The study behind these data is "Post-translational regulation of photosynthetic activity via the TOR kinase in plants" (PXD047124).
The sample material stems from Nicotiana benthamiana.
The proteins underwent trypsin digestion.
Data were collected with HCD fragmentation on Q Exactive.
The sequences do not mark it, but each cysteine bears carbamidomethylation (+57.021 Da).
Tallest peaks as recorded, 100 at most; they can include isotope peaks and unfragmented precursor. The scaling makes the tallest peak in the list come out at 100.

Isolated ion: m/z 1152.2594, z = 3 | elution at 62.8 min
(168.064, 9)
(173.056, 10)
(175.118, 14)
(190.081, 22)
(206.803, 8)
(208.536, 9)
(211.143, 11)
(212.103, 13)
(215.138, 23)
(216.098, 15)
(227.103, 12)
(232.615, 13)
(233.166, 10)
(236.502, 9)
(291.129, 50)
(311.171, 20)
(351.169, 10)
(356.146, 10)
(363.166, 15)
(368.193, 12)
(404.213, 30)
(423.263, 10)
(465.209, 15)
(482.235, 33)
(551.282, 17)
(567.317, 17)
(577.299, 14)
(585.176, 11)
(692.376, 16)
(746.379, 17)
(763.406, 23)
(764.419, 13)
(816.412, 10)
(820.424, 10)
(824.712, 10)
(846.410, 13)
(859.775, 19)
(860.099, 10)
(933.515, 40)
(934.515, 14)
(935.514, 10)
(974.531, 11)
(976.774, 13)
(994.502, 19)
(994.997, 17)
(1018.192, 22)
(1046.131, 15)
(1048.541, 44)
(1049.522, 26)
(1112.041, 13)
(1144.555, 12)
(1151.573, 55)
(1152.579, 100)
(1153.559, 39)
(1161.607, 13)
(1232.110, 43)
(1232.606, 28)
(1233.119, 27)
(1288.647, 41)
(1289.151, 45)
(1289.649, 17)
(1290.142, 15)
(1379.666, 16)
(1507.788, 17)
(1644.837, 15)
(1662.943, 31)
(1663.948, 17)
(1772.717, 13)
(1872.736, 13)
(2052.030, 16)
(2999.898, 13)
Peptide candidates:
1) NPVGNPLAGIDPEEIVDTRPYTNLLSQFITGN	99%
Modified residues: none
Elemental formula: C153H240N40O51
Precursor mass error: +4.3 ppm
Cleavages seen: 16 of 31
Neutral mass: 3453.756 Da
What each peak is: 190.081 [y2 +GN]; 291.129 [y3 +T]; 404.213 [y4 +I]; 551.282 [y5 +F]; 212.103 [b2 +NP]; 311.171 [b3 +V]; 368.193 [b4 +G]; 482.235 [b5 +N]; 692.376 [b7 +PL]; 763.406 [b8 +A]; 820.424 [b9 +G]; 933.515 [b10 +I]; 1048.541 [b11 +D]; 994.502 [b19^2]; 1232.110 [b23^2]; 1288.647 [b24^2 +L]; 173.056 [y2-NH3]; 974.531 [y9-H2O]; 351.169 [b4-NH3]; 465.209 [b5-NH3]; 746.379 [b8-NH3]; 211.143 [int. PL]; 215.138 [int. IT]; 216.098 [int. TN]; 227.103 [int. PE]; 356.146 [int. PEE]; 363.166 [int. SQF]; 567.317 [int. PLAGID]; 934.515 [b10 iso1]; 935.514 [b10 iso2]; 994.997 [b19^2 iso1]; 1232.606 [b23^2 iso1]; 1289.151 [b24^2 iso1]; 1289.649 [b24^2 iso2]; 1290.142 [b24^2 iso3]